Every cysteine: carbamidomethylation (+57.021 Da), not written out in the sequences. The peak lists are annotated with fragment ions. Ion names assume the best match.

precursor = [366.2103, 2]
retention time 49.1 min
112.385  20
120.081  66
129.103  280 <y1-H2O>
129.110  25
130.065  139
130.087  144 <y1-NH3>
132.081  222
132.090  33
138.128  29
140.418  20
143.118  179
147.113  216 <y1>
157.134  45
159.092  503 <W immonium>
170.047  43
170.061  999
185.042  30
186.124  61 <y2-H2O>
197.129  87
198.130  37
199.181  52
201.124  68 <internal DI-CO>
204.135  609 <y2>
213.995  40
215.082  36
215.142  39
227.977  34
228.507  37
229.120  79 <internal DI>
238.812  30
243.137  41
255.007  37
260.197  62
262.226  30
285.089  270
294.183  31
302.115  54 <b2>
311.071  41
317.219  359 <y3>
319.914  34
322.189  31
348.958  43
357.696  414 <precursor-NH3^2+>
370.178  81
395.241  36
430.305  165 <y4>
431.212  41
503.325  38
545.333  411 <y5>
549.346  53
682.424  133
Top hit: WDILGK (fairly high) / WDLIGK (very low)
These differ only by I and L, which have the same mass.
Modifications: none
Calculated mass: 730.4014 Da
Error: +6.4 ppm
Intensity explained: 51%
Precursor neutral mass: 730.406 Da

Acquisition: The biological material was derived from Homo sapiens. Proteins were digested with trypsin. Fragmented using HCD.